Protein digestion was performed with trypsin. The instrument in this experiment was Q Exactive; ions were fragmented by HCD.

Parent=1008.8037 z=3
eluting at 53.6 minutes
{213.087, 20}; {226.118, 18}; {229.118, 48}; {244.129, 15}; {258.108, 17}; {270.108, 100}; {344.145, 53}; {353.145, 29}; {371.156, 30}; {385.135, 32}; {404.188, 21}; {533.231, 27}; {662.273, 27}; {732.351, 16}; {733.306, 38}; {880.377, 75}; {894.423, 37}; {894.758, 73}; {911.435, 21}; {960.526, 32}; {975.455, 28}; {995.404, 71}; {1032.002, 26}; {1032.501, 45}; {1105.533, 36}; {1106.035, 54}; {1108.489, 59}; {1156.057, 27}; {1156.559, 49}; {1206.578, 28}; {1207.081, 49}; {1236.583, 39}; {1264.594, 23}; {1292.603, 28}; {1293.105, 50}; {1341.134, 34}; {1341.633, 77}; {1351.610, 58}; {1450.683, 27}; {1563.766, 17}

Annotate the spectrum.
404.188 [y3 +NDR] | 533.231 [y4 +E] | 662.273 [y5 +E] | 733.306 [y6 +A] | 880.377 [y7 +F] | 995.404 [y8 +D] | 1108.489 [y9 +L] | 1236.583 [y10 +K] | 1351.610 [y11 +D] | 1450.683 [y12 +V] | 1563.766 [y13 +L] | 975.455 [y16^2+ +EQE] | 1032.002 [y17^2+ +L] | 1105.533 [y18^2+ +F] | 1156.057 [y19^2+ +T] | 1206.578 [y20^2+ +T] | 1292.603 [y22^2+ +GD] | 1341.134 [y23^2+ +P] | 894.423 [y23^3+] | 229.118 [b2 +ID] | 344.145 [b3 +D] | 213.087 [DP internal] | 244.129 [DK internal] | 258.108 [EQ internal] | 270.108 [DPG internal] | 371.156 [PGDT internal] | 385.135 [DDPG internal] | 894.758 [y23^3+ isotope] | 1032.501 [y17^2+ isotope] | 1106.035 [y18^2+ isotope] | 1156.559 [y19^2+ isotope] | 1207.081 [y20^2+ isotope] | 1293.105 [y22^2+ isotope] | 1341.633 [y23^2+ isotope]

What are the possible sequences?
1. IDDPGDTTFLEQELVDKLDFAEENDR: very high